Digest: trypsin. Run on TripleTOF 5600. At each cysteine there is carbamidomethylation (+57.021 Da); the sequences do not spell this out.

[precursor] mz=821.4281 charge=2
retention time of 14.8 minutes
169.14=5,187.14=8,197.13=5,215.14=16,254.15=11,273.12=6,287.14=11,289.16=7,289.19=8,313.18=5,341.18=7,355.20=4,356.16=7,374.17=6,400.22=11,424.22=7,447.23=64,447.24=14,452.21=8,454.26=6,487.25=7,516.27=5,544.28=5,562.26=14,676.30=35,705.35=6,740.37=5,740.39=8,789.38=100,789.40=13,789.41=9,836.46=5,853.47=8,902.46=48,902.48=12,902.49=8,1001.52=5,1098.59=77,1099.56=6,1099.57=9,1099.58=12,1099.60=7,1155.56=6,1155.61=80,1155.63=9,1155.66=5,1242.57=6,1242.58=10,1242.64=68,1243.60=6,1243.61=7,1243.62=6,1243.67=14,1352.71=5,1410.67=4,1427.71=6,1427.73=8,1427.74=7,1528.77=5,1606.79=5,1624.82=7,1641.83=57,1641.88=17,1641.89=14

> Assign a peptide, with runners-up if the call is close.
ITGQSGPVILNDGTGGR
Assignment confidence: 99%

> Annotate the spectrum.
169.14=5 unassigned,187.14=8 a2,197.13=5 b2-H2O,215.14=16 b2,254.15=11 b3-H2O,273.12=6 internal GQS,287.14=11 unassigned,289.16=7 y3,289.19=8 unassigned,313.18=5 unassigned,341.18=7 internal SGPV,355.20=4 unassigned,356.16=7 unassigned,374.17=6 internal TGQS,400.22=11 b4,424.22=7 unassigned,447.23=64 y5,447.24=14 unassigned,452.21=8 unassigned,454.26=6 unassigned,487.25=7 b5,516.27=5 unassigned,544.28=5 unassigned,562.26=14 y6,676.30=35 y7,705.35=6 y15-H2O++,740.37=5 unassigned,740.39=8 b8,789.38=100 y8,789.40=13 unassigned,789.41=9 unassigned,836.46=5 b9-NH3,853.47=8 b9,902.46=48 y9,902.48=12 unassigned,902.49=8 unassigned,1001.52=5 unassigned,1098.59=77 y11,1099.56=6 unassigned,1099.57=9 unassigned,1099.58=12 unassigned,1099.60=7 unassigned,1155.56=6 unassigned,1155.61=80 y12,1155.63=9 unassigned,1155.66=5 unassigned,1242.57=6 unassigned,1242.58=10 unassigned,1242.64=68 y13,1243.60=6 unassigned,1243.61=7 unassigned,1243.62=6 unassigned,1243.67=14 unassigned,1352.71=5 y14-H2O,1410.67=4 y15-NH3,1427.71=6 unassigned,1427.73=8 y15,1427.74=7 unassigned,1528.77=5 y16,1606.79=5 unassigned,1624.82=7 unassigned,1641.83=57 unassigned,1641.88=17 unassigned,1641.89=14 unassigned

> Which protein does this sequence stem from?
Major egg antigen (TcWFU_009248, A0ABR4QI09, Taenia crassiceps), residues 420 to 436 (shared; other genes: 1).

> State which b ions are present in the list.
b2, b4, b5, b8 and b9.